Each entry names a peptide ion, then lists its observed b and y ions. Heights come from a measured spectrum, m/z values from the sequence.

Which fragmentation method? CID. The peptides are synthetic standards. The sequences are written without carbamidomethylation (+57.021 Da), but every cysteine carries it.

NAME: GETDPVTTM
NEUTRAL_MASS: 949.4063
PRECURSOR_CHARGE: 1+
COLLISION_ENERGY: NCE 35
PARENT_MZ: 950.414
peak;mz;Height;Ion
1;352.15;2;y(3)+
2;403.15;2;b(4)+
3;500.20;1;b(5)+
4;548.27;42;y(5)+
5;599.27;46;b(6)+
6;663.30;5;y(6)+
7;700.31;61;b(7)+
8;764.35;5;y(7)+
9;801.36;100;b(8)+
END

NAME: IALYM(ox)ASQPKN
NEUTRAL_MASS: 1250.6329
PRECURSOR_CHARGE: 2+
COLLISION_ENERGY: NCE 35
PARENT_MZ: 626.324
peak;mz;Height;Ion
1;185.13;2;b(2)+
2;261.16;5;y(2)+
3;298.21;6;b(3)+
4;322.67;1;y(6)++
5;358.21;89;y(3)+
6;461.28;6;b(4)+
7;477.72;6;y(8)++
8;486.27;10;y(4)+
9;534.26;34;y(9)++
10;560.30;7;b(10)++
11;569.78;8;y(10)++
12;573.30;11;y(5)+
13;608.31;50;b(5)+
14;644.34;12;y(6)+
15;679.35;8;b(6)+
16;766.38;6;b(7)+
17;791.37;16;y(7)+
18;894.44;100;b(8)+
19;954.43;17;y(8)+
20;991.49;6;b(9)+
21;1067.52;8;y(9)+
22;1119.59;3;b(10)+
23;1138.56;2;y(10)+
END

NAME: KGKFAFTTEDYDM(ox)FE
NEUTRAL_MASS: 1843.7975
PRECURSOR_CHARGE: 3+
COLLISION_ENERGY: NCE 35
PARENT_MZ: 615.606
peak;mz;Height;Ion
1;295.13;11;y(2)+
2;442.16;2;y(3)+
3;505.77;3;b(9)++
4;557.19;7;y(4)+
5;563.28;4;b(10)++
6;644.81;4;b(11)++
7;702.33;9;b(12)++
8;775.85;100;b(13)++
9;835.28;3;y(6)+
10;849.38;54;b(14)++
END

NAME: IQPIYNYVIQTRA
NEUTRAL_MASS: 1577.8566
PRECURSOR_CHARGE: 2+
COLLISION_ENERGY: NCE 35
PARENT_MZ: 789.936
peak;mz;Height;Ion
1;242.15;4;b(2)+
2;347.20;2;y(3)+
3;452.29;2;b(4)+
4;475.26;5;y(4)+
5;588.35;6;y(5)+
6;615.35;2;b(5)+
7;669.36;100;y(11)++
8;687.41;4;y(6)+
9;729.39;2;b(6)+
10;733.39;3;y(12)++
11;745.41;18;b(12)++
12;850.48;3;y(7)+
13;892.46;1;b(7)+
14;964.52;4;y(8)+
15;991.52;3;b(8)+
16;1104.61;3;b(9)+
17;1127.58;7;y(9)+
18;1232.67;1;b(10)+
19;1333.72;2;b(11)+
20;1337.72;36;y(11)+
END

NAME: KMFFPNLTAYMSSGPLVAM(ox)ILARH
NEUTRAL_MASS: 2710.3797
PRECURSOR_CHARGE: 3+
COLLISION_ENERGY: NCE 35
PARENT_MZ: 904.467
peak;mz;Height;Ion
1;312.18;4;y(2)+
2;383.21;9;y(3)+
3;407.21;4;b(3)+
4;463.77;5;y(8)++
5;496.30;7;y(4)+
6;525.78;3;b(9)++
7;554.28;19;b(4)+
8;568.83;7;y(10)++
9;597.34;6;y(11)++
10;607.31;3;b(10)++
11;609.38;9;y(5)+
12;640.86;3;y(12)++
13;651.33;2;b(5)+
14;672.83;4;b(11)++
15;684.38;5;y(13)++
16;716.34;2;b(12)++
17;749.90;4;y(14)++
18;756.42;11;y(6)+
19;759.86;1;b(13)++
20;765.38;5;b(6)+
21;788.37;2;b(14)++
22;827.46;30;y(7)+
23;831.43;5;y(15)++
24;836.90;3;b(15)++
25;866.95;9;y(16)++
26;878.46;9;b(7)+
27;893.44;3;b(16)++
28;917.47;9;y(17)++
29;926.52;9;y(8)+
30;942.97;5;b(17)++
31;974.01;3;y(18)++
32;978.49;3;b(18)++
33;979.51;6;b(8)+
34;1031.03;2;y(19)++
35;1039.61;4;y(9)+
36;1050.54;9;b(9)+
37;1052.01;7;b(19)++
38;1079.56;100;y(20)++
39;1108.55;3;b(20)++
40;1136.66;16;y(10)+
41;1153.10;26;y(21)++
42;1165.09;3;b(21)++
43;1193.68;10;y(11)+
44;1200.61;2;b(22)++
45;1213.61;11;b(10)+
46;1226.63;36;y(22)++
47;1278.66;48;b(23)++
48;1280.71;8;y(12)+
49;1292.15;26;y(23)++
50;1344.65;7;b(11)+
51;1367.75;8;y(13)+
52;1431.68;3;b(12)+
53;1498.79;3;y(14)+
54;1518.71;4;b(13)+
55;1575.73;6;b(14)+
56;1661.85;2;y(15)+
END

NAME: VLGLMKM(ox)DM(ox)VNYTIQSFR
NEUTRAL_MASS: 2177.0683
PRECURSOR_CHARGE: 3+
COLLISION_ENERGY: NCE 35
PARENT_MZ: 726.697
peak;mz;Height;Ion
1;213.16;2;b(2)+
2;270.18;3;b(3)+
3;322.19;5;y(2)+
4;325.68;2;y(5)++
5;376.21;1;y(6)++
6;383.27;4;b(4)+
7;395.22;1;b(7)++
8;409.22;16;y(3)+
9;452.74;1;b(8)++
10;457.74;3;y(7)++
11;514.31;12;b(5)+
12;526.25;11;b(9)++
13;537.28;34;y(4)+
14;564.30;4;y(9)++
15;575.79;20;b(10)++
16;632.81;23;b(11)++
17;637.81;9;y(10)++
18;642.40;6;b(6)+
19;650.36;40;y(5)+
20;695.33;11;y(11)++
21;714.34;71;b(12)++
22;751.41;50;y(6)+
23;764.86;25;b(13)++
24;768.84;4;y(12)++
25;789.44;4;b(7)+
26;821.41;14;b(14)++
27;832.89;17;y(13)++
28;885.44;14;b(15)++
29;898.41;35;y(14)++
30;904.46;8;b(8)+
31;914.47;29;y(7)+
32;928.95;7;b(16)++
33;954.95;8;y(15)++
34;983.47;100;y(16)++
35;1002.49;7;b(17)++
36;1028.52;20;y(8)+
37;1040.01;4;y(17)++
38;1051.50;6;b(9)+
39;1127.58;3;y(9)+
40;1150.57;6;b(10)+
41;1264.61;3;b(11)+
END